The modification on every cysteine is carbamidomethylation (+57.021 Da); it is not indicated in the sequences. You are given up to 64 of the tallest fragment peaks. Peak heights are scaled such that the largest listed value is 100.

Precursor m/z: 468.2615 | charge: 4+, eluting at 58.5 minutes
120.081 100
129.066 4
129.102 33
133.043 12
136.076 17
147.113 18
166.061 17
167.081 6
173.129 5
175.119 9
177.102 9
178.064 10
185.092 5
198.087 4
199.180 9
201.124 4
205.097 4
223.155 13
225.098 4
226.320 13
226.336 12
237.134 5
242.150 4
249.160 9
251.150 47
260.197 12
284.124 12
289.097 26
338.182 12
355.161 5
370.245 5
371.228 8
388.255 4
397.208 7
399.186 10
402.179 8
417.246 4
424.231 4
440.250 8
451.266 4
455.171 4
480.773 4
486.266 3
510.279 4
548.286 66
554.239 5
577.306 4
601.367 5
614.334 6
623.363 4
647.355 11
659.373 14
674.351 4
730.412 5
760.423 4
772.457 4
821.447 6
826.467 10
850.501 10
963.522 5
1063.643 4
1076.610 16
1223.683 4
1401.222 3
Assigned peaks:
y1: 147.113
y2: 260.197
y3: 388.255
y4: 548.286
y5: 647.355
b2: 251.150
b3: 338.182
b4: 451.266
b10: 1076.610
b11: 1223.683
y1-H2O: 129.102
y3-H2O: 370.245
y3-NH3: 371.228
a2: 223.155
int. PS-H2O: 167.081
int. SL-CO: 173.129
int. PS: 185.092
int. SL: 201.124
int. HS: 225.098
int. QL: 242.150
int. CQ: 289.097
int. PSVD: 399.186
int. CQL: 402.179
imm. F: 120.081
imm. C(cam): 133.043
Leading candidate: LHSLVKPSVDFVCQLK
Est. probability: 99%
Precursor mass error: -0.7 ppm
Cleavages seen: 9 of 15
From protein: Glutathione S-transferase LANCL1 (Lancl1, Q9QX69)
Residues: 240-255
Precursor neutral mass: 1869.017 Da
Residues whose order the peaks leave open: L1-H2, V5-D10

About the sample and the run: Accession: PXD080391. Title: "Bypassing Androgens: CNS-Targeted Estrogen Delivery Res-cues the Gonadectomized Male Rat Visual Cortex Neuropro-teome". Organism(s): Rattus norvegicus. Conditions of this sample: strain: Brown Norway; material: visual cortex; treatment: orchiectomy. Enzyme: trypsin. The spectra were recorded on Orbitrap Exploris 480.